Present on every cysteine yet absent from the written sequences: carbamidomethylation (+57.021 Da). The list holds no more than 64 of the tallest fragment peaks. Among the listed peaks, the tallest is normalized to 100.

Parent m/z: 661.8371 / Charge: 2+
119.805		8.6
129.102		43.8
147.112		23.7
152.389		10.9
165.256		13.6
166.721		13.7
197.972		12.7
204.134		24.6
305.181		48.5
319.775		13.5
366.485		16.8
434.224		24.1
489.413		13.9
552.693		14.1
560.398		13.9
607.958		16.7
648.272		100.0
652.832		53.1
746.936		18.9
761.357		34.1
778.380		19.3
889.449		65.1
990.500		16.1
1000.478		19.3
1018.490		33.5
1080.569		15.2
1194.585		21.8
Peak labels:
m/z 147.11: y1
m/z 204.13: y2
m/z 305.18: y3
m/z 434.22: y4
m/z 648.27: b5
m/z 761.36: b6
m/z 889.45: b7
m/z 1018.49: b8
m/z 129.10: y1-H2O
m/z 1000.48: b8-H2O
m/z 990.50: a8
m/z 652.83: precursor-H2O 2+
Proposed peptide: RDFNDIKETGK 99%
Formula: C56H91N17O20
Theoretical neutral mass: 1321.6626 Da
Precursor mass error: -2.3 ppm
Intensity explained: 68%
Bonds covered: 6 of 10
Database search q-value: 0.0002

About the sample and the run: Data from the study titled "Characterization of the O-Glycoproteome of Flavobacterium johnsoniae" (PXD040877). This sample is of Flavobacterium johnsoniae UW101 origin. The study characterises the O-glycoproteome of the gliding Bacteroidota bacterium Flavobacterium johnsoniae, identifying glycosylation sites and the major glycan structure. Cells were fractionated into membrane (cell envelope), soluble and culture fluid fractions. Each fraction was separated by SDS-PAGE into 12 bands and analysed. Cells fractionated into membrane, soluble and culture fluid; SDS-PAGE, 12 gel bands excised, in-gel trypsin digestion; label-free LC-MS/MS on Orbitrap Fusion Lumos. Sample conditions: strain: UW101; extract: SDS-PAGE gel bands, trypsin digest. The protease used was trypsin. Recorded on Orbitrap Fusion Lumos.